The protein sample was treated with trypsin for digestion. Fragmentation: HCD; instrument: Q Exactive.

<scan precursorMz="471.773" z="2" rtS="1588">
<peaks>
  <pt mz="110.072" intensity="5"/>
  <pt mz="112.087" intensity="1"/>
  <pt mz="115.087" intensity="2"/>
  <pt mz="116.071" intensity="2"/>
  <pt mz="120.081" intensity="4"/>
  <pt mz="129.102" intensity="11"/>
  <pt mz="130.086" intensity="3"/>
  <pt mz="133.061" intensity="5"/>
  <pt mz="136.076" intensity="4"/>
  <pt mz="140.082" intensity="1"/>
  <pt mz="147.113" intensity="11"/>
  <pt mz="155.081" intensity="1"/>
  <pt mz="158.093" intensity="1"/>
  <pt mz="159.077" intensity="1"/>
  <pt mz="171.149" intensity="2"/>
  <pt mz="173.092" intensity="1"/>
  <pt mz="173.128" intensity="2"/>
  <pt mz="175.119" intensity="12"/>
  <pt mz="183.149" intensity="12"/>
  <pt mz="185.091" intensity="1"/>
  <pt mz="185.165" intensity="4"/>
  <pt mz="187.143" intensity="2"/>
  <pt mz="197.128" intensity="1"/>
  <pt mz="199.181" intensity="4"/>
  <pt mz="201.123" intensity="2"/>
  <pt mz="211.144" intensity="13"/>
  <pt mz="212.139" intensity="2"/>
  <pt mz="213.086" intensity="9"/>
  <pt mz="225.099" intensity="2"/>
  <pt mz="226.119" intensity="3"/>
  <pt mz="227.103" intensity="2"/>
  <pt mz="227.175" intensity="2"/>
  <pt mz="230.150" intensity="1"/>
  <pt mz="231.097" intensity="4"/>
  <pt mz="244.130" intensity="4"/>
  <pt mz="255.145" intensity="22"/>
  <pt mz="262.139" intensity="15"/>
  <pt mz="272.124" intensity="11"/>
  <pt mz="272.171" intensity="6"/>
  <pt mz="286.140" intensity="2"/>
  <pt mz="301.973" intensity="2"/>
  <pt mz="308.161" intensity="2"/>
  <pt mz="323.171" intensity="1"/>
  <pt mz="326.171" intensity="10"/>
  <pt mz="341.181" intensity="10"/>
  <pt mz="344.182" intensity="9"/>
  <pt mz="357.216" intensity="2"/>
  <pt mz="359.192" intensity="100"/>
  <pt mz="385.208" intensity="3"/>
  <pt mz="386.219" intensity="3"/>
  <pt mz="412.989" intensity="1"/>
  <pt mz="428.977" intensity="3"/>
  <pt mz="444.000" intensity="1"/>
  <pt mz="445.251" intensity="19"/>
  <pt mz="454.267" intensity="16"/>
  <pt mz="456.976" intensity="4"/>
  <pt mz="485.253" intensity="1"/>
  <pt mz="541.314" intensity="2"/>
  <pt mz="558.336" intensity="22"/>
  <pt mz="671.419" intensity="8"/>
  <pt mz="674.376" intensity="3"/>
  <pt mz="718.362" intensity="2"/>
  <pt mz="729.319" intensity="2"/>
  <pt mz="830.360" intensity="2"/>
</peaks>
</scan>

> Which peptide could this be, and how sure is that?
GDVIIGVNR
Est. probability: 98%

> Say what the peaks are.
112.087 imm R-NH3, 158.093 y1-NH3, 175.119 y1, 244.130 a3, 272.124 b3, 357.216 a4, 385.208 b4, 445.251 y4, 541.314 y5-NH3, 558.336 y5, 671.419 y6

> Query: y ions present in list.
y1, y4, y5 and y6.

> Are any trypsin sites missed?
No.